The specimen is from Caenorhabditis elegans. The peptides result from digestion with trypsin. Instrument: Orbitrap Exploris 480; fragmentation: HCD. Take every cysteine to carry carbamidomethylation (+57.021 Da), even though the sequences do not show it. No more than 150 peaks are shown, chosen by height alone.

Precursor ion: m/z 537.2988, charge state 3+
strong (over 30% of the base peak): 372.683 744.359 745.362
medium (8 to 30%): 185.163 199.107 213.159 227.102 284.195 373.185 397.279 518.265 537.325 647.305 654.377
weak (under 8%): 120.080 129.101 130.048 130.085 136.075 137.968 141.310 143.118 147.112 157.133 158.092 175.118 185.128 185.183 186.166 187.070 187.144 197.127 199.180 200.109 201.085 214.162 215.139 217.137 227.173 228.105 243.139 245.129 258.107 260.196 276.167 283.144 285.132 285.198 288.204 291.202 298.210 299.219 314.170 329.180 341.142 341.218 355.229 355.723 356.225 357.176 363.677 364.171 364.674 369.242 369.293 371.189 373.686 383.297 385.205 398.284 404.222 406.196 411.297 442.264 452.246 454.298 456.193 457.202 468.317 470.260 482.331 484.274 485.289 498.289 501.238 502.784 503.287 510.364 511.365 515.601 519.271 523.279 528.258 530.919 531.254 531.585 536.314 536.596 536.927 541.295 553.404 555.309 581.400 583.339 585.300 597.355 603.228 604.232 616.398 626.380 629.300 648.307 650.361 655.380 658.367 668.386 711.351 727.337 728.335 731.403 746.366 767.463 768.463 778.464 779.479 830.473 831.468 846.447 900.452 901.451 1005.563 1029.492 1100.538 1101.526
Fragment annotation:
175.118 y1
276.167 y2
404.222 y3
518.265 y4
647.305 y5
744.359 y6
372.683 y6²⁺
900.452 y8
1029.492 y9
1100.538 y10
213.159 b2
284.195 b3
397.279 b4
510.364 b5
581.400 b6
767.463 b8
158.092 y1-NH3
501.238 y4-NH3
629.300 y5-H2O
727.337 y6-NH3
363.677 y6-H2O²⁺
364.171 y6-NH3²⁺
185.163 a2
553.404 a6
157.133 int. IA-CO
185.128 int. IA
187.070 int. EG
197.127 int. VP
199.107 int. PE-CO
199.180 int. II-CO
201.085 int. AE
227.102 int. PE
227.173 int. II
258.107 int. AEG
298.210 int. IAI
314.170 int. IAE
341.142 int. PEN
357.176 int. AEGV
371.189 int. IAEG
411.297 int. IAII
186.166 a2+i
200.109 int. PE-CO+i
214.162 b2+i
228.105 int. PE+i
285.198 b3+i
364.674 y6-NH3²⁺+i
373.185 y6²⁺+i
373.686 y6²⁺+2i
398.284 b4+i
511.365 b5+i
519.271 y4+i
648.307 y5+i
728.335 y6-NH3+i
745.362 y6+i
746.366 y6+2i
768.463 b8+i
901.451 y8+i
Putative peptide: VIAIIAEGVPENQTR
Probability: 90%
Elemental formula: C70H120N20O23 | Bond coverage: 13 of 14 | Measured neutral mass: 1608.875 Da